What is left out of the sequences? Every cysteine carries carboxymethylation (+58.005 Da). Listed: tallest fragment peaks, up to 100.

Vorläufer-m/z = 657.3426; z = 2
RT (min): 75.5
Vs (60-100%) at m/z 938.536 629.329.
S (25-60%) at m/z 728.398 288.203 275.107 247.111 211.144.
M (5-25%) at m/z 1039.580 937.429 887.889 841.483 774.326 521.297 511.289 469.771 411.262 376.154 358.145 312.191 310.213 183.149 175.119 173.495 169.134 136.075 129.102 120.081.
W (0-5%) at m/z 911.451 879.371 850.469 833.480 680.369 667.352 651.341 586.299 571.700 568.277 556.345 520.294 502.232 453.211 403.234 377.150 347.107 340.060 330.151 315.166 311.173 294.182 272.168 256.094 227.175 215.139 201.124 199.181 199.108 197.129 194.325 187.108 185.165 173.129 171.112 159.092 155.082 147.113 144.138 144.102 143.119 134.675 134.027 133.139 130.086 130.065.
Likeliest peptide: CLTPLVPEDLR (99%)
Mods: only the fixed ones | Calculated monoisotopic mass: 1312.6697 Da | Error: +0.7 ppm | Intensity explained: 77% | Bond coverage: 8 of 10 | Organism: Mus musculus
Explained peaks: a_1 134.027 | int(VP-CO) 169.134 | int(TP-CO) 171.112 | y_1 175.119 | int(PL-CO) 183.149 | int(VP) 197.129 | int(TP) 199.108 | int(PL) 211.144 | int(LT) 215.139 | a_2 247.111 | b_2 275.107 | y_2 288.203 | int(LTP-H2O) 294.182 | int(PLV) 310.213 | int(LTP) 312.191 | y_5(2+) 315.166 | b_3-H2O 358.145 | b_3 376.154 | y_3 403.234 | int(TPLV) 411.262 | y_8(2+) 469.771 | y_9-H2O(2+) 511.289 | y_9(2+) 520.294 | b_5-H2O 568.277 | b_5 586.299 | y_5 629.329 | int(PLVPED) 651.341 | b_6-H2O 667.352 | y_6 728.398 | y_7 841.483 | b_8 911.451 | y_8 938.536 | y_9 1039.580

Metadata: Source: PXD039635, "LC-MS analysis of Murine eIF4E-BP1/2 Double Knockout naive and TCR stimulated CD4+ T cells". Species of origin: Mus musculus. Sample conditions: material: CD4+ T cells. Proteins were cut into peptides with trypsin. Acquisition was done on Orbitrap Fusion.